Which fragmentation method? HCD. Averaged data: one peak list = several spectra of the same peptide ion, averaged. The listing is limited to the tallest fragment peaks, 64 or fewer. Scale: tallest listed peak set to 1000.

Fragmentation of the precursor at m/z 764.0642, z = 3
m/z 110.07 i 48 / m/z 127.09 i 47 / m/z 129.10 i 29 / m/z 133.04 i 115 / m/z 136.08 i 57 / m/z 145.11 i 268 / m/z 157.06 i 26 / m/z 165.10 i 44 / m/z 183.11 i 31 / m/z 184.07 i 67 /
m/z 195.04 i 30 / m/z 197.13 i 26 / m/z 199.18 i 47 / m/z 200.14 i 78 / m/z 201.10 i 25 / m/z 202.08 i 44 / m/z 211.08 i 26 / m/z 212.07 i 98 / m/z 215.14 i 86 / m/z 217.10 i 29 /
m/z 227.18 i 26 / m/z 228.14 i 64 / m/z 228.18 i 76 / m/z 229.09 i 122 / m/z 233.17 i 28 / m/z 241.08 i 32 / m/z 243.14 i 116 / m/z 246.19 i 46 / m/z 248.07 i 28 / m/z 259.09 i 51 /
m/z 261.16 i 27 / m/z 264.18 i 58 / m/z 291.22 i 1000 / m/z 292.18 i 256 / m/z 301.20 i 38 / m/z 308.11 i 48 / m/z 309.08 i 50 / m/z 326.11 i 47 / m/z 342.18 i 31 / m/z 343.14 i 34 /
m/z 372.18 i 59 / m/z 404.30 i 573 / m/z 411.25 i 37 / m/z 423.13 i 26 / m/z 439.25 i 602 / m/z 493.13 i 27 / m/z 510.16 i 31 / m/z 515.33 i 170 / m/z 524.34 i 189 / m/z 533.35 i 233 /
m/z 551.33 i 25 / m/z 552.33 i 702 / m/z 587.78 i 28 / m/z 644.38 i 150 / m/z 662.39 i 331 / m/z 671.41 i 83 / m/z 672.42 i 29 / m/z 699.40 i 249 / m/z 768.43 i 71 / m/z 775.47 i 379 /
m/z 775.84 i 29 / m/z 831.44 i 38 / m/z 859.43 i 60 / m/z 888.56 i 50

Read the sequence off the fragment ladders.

A precursor at m/z 764.0642 with charge 3+ means a neutral mass of 2289.171 Da.

y ladder (C-terminus first), start = water + proton (19.018):
y1 291.22: +272.20 = K(+144.10)
y2 404.30: +113.08 = L/I
y3 533.35: +129.05 = E
y4 662.39: +129.04 = E
y5 775.47: +113.08 = L/I
y6 888.56: +113.09 = L/I
From the last y ion to the whole peptide (MH+): 1401.62 = a stretch that the mass alone does not identify

Reading from the N-terminal end, the b series starts at a proton (1.007):
b1 292.18: +291.17 = F with the terminal +144.10
b2 439.25: +147.07 = F
b3 552.33: +113.08 = L/I
b4 699.40: +147.07 = F
b? 859.43: +160.03 = a gap consistent with C + G

From b 859.43, y 888.56 and the neutral mass: 543.20 = a stretch that the mass alone does not identify

Result: [iTRAQ4plex]-FFLF{160.03}{543.20}LLEELK[iTRAQ4plex], incomplete where a mass is shown. L = Leu or Ile.

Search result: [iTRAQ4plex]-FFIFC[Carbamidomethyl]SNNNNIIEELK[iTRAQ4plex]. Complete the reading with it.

160.03: C[Carbamidomethyl], 160.031 by calculation
543.20: SNNNN, 543.204 by calculation
Peptide mass: 2289.171 Da (calculated).

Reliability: 0.99
Fragment annotation:
imm C(cam) 133.04
tag ion 145.11
internal SN-H2O 184.07
internal II-CO 199.18
internal NI-CO 200.14
internal NN-CO 201.10
internal SN 202.08
internal IE-CO 215.14
internal II 227.18
internal NI 228.14
internal NN 229.09
internal FI-CO 233.17
internal EE-H2O 241.08
internal IE 243.14
internal C[Carbamidomethyl]S 248.07
internal EE 259.09
internal FI 261.16
a1 264.18
y1 291.22
b1 292.18
internal FC[Carbamidomethyl] 308.11
internal NNI 342.18
internal NNN 343.14
internal IEE 372.18
y2 404.30
a2 411.25
b2 439.25
y3-H2O 515.33
a3 524.34
y3 533.35
b3 552.33
y4-H2O 644.38
y4 662.39
a4 671.41
a4 M+1 672.42
b4 699.40
y5 775.47
a5 831.44
b5 859.43
y6 888.56